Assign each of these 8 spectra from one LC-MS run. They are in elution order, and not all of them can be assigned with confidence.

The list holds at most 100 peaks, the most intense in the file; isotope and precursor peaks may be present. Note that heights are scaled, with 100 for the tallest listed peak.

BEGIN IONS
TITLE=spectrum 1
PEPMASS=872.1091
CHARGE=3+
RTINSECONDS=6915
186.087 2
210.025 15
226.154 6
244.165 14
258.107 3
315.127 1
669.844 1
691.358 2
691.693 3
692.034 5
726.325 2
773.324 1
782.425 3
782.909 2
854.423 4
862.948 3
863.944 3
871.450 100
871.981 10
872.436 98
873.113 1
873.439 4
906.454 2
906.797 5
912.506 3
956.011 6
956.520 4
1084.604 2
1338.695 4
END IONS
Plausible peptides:
#1 ANEC(+57.02)QVALYPKPDDVPSIKQDPK picked at isotope +2 - high
PTMs: carbamidomethylation on C4 | Molecular formula: C114H182N30O38S | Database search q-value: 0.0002 | Organism: Pseudomonas putida
Ions assigned: 244.165 [y2]; 912.506 [y8]; 1338.695 [y12]; 669.844 [y12(2+)]; 782.425 [y14(2+)]; 863.944 [y15(2+)]; 956.011 [y17(2+)]; 186.087 [b2]; 315.127 [b3]; 773.324 [b7]; 226.154 [y2-H2O]; 956.520 [y17(2+) iso1]

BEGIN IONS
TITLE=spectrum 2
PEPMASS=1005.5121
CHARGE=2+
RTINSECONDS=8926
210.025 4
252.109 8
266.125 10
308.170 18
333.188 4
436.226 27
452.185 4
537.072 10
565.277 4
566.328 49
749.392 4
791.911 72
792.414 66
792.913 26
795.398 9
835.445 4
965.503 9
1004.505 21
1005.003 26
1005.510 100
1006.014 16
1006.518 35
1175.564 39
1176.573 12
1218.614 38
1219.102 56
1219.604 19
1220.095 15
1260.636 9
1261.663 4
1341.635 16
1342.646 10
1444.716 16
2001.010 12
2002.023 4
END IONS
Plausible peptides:
#1 HNAEIAIGAYANAFPPQPK picked at isotope +1 - high
PTMs: none | Molecular formula: C92H137N25O26 | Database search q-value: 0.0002 | Organism: Pseudomonas putida
Ions assigned: 566.328 [y5]; 1260.636 [y12]; 252.109 [b2]; 452.185 [b4]; 565.277 [b5]; 749.392 [b7]

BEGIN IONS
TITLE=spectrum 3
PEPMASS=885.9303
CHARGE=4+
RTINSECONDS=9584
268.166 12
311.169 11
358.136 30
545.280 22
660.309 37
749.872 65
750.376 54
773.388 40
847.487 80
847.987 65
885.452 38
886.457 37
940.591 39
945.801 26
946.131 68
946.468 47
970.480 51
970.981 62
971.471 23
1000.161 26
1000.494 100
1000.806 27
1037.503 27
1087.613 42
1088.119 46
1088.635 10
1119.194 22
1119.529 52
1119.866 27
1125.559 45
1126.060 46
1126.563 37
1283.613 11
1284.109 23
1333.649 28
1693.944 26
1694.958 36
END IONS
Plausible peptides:
#1 AINDQYGIVNGHVETVHSFTNDQNLIDNFHK picked at isotope +1 - very low
#2 ALNDQYGIVNGHVETVHSFTNDQNLIDNFHK picked at isotope +1 - very low
#3 AINDQYGIVN(+0.98)GHVETVHSFTNDQNLIDNFHK - very low
Ions assigned for the first candidate: 545.280 [y4]; 660.309 [y5]; 773.388 [y6]; 1283.613 [y22(2+)]; 945.801 [y25(3+)]; 1000.161 [y26(3+)]; 1119.194 [y29(3+)]; 946.131 [y25(3+) iso1]; 946.468 [y25(3+) iso2]; 1000.494 [y26(3+) iso1]; 1119.529 [y29(3+) iso1]; 1119.866 [y29(3+) iso2]; 1284.109 [y22(2+) iso1]

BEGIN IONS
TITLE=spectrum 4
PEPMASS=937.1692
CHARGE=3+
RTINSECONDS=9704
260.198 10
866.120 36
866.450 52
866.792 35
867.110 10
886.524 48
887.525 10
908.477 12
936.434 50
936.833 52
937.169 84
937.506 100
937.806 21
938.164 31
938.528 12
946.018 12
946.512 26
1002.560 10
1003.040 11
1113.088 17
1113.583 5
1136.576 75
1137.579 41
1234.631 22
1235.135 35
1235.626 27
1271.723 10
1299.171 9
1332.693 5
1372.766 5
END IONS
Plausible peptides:
#1 VLKDEGYIAGYQVTGEAKPSLSIELK picked at isotope +1 - low
#2 VLKDEGYIAGYQ(+0.98)VTGEAKPSLSIELK - low
Ions assigned for the first candidate: 260.198 [y2]; 886.524 [y8]; 1271.723 [y12]; 1372.766 [y13]; 946.018 [y18(2+)]; 1002.560 [y19(2+)]; 1234.631 [y23(2+)]; 866.120 [y24(3+)]; 866.450 [y24(3+) iso1]; 866.792 [y24(3+) iso2]; 887.525 [y8 iso1]; 946.512 [y18(2+) iso1]; 1235.135 [y23(2+) iso1]

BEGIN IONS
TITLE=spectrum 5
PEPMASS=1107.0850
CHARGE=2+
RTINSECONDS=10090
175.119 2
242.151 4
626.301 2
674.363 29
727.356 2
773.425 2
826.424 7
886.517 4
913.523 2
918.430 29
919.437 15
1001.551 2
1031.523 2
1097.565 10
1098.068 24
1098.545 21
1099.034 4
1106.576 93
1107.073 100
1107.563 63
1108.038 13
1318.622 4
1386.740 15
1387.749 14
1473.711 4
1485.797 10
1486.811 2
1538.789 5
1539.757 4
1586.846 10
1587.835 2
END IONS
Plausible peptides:
#1 FGAVNHTVGTQVDIVPTIMGR picked at isotope +1 - high
PTMs: none | Molecular formula: C97H158N28O29S | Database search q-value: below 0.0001 | Organism: Pseudomonas putida
Ions assigned: 175.119 [y1]; 674.363 [y6]; 773.425 [y7]; 886.517 [y8]; 1001.551 [y9]; 1386.740 [y13]; 1485.797 [y14]; 1586.846 [y15]; 626.301 [b6]; 727.356 [b7]; 826.424 [b8]; 1538.789 [b15]; 1097.565 [p-H2O(2+)]; 1098.068 [p-NH3(2+)]; 1106.576 [p(2+)]; 1107.073 [p(2+) iso1]; 1387.749 [y13 iso1]; 1486.811 [y14 iso1]

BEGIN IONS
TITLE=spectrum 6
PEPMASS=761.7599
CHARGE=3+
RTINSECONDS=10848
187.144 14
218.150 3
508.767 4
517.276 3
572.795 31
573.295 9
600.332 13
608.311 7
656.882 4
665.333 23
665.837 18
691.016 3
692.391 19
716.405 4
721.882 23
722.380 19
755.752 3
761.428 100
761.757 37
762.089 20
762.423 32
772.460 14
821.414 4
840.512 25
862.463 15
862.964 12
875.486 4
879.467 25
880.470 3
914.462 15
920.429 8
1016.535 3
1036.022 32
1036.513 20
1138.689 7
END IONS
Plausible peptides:
#1 RADFILYHQANLPIAVIEAK picked at isotope +1 - high
PTMs: none | Molecular formula: C106H168N28O28 | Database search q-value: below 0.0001 | Organism: Pseudomonas putida
Ions assigned: 218.150 [y2]; 840.512 [y8]; 1138.689 [y11]; 716.405 [b6]; 879.467 [b7]; 1016.535 [b8]; 508.767 [b8(2+)]; 572.795 [b9(2+)]; 608.311 [b10(2+)]; 665.333 [b11(2+)]; 721.882 [b12(2+)]; 862.463 [b15(2+)]; 755.752 [p-NH3(3+)]; 761.428 [p(3+)]; 573.295 [b9(2+) iso1]; 665.837 [b11(2+) iso1]; 722.380 [b12(2+) iso1]; 761.757 [p(3+) iso1]; 762.089 [p(3+) iso2]; 762.423 [p(3+) iso3]; 862.964 [b15(2+) iso1]; 880.470 [b7 iso1]

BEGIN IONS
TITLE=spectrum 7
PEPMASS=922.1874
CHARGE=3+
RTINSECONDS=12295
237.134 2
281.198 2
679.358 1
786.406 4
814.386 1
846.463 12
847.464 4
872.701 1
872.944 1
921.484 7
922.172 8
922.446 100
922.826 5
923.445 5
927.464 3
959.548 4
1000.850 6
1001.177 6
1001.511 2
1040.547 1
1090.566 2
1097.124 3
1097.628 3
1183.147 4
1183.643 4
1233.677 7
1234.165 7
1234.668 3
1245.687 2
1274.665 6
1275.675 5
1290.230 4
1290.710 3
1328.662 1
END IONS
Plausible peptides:
#1 GKLTGN(+0.98)AIRVPTPNVSMAILNLNLEK - low
Ions assigned: 1245.687 [y11]; 1097.124 [y20(2+)]; 1183.147 [y22(2+)]; 1233.677 [y23(2+)]; 1290.230 [y24(2+)]; 281.198 [b3-H2O]; 1097.628 [y20(2+) iso1]; 1183.643 [y22(2+) iso1]

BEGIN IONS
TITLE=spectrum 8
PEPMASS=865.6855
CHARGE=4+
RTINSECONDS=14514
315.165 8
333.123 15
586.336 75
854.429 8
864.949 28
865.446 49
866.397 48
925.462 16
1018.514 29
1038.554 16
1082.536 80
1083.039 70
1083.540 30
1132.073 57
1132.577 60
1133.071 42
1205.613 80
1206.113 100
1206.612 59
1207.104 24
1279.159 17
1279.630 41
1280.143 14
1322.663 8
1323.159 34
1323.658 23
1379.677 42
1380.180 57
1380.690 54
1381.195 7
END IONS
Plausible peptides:
#1 AALNSMINSFFVEQQRPDLC(+57.02)VLAMHPGWVK picked at isotope +1 - high
PTMs: carbamidomethylation on C20 | Molecular formula: C155H240N42O42S3 | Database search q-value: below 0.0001 | Organism: Pseudomonas putida
Ions assigned: 586.336 [y5]; 854.429 [y7]; 925.462 [y8]; 1038.554 [y9]; 1082.536 [y18(2+)]; 1132.073 [y19(2+)]; 1205.613 [y20(2+)]; 1279.159 [y21(2+)]; 1322.663 [y22(2+)]; 1379.677 [y23(2+)]; 315.165 [int(LNS)]; 333.123 [int(NSM)]; 1083.039 [y18(2+) iso1]; 1083.540 [y18(2+) iso2]; 1132.577 [y19(2+) iso1]; 1133.071 [y19(2+) iso2]; 1206.113 [y20(2+) iso1]; 1206.612 [y20(2+) iso2]; 1207.104 [y20(2+) iso3]; 1323.159 [y22(2+) iso1]; 1323.658 [y22(2+) iso2]; 1380.180 [y23(2+) iso1]; 1380.690 [y23(2+) iso2]; 1381.195 [y23(2+) iso3]

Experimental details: Organism: Pseudomonas putida KT2440. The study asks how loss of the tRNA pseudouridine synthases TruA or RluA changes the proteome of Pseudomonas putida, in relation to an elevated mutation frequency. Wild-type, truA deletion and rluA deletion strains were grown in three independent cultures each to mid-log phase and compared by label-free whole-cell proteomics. Conditions of this sample: strain: PaW85 (KT2440 isogenic); material: whole cells; genotype: truA deletion; medium: M9 glucose + casamino acids; time: mid-log phase. For digestion, trypsin was used. Measurements were performed with LTQ Orbitrap XL as the instrument.